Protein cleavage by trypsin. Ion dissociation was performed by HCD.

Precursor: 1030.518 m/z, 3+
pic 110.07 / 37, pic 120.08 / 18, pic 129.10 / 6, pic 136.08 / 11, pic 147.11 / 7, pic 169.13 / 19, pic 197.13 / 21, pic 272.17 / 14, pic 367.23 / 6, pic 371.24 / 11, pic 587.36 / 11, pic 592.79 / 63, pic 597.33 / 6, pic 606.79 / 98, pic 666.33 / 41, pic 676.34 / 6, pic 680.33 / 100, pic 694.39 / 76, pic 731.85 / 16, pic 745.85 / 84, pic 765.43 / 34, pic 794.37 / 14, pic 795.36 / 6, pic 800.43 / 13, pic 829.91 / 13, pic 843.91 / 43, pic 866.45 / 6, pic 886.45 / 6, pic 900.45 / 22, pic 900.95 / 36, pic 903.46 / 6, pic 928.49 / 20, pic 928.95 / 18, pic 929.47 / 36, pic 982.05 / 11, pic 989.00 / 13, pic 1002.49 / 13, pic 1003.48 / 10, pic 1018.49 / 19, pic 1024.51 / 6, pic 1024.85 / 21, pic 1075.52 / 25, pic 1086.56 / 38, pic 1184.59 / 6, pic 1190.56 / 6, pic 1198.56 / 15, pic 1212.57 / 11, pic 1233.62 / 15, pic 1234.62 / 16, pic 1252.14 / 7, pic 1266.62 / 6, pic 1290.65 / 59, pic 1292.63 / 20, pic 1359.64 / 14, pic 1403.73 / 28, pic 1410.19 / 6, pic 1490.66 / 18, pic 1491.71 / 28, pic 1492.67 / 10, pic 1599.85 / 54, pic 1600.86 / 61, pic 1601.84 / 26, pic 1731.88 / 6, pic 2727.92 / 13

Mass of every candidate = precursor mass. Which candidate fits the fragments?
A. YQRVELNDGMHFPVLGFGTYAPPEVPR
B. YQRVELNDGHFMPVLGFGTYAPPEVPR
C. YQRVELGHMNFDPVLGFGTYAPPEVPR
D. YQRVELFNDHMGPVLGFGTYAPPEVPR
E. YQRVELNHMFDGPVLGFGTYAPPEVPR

B, YQRVELNDGHFMPVLGFGTYAPPEVPR.

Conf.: secure
Assigned peaks:
- 110.07: immonium H
- 120.08: immonium F
- 136.08: immonium Y
- 169.13: internal PV-CO
- 197.13: internal PV
- 272.17: y2
- 367.23: internal PVLG
- 371.24: y3
- 597.33: y5
- 606.79: b10²⁺
- 676.34: b5
- 680.33: b11²⁺
- 694.39: y6
- 745.85: b12²⁺
- 765.43: y7
- 794.37: b13²⁺
- 800.43: y15²⁺
- 843.91: b14²⁺
- 886.45: b7-NH3
- 900.45: b15²⁺
- 900.95: b15²⁺+i
- 903.46: b7
- 928.49: y8
- 928.95: b16²⁺
- 1002.49: b17²⁺
- 1018.49: b8
- 1024.51: prec-H2O³⁺
- 1024.85: prec-NH3³⁺
- 1075.52: b9
- 1086.56: y10
- 1198.56: b21²⁺
- 1212.57: b10
- 1233.62: y11
- 1234.62: y11+i
- 1290.65: y12
- 1359.64: b11
- 1403.73: y13
- 1599.85: y15
- 1600.86: y15+i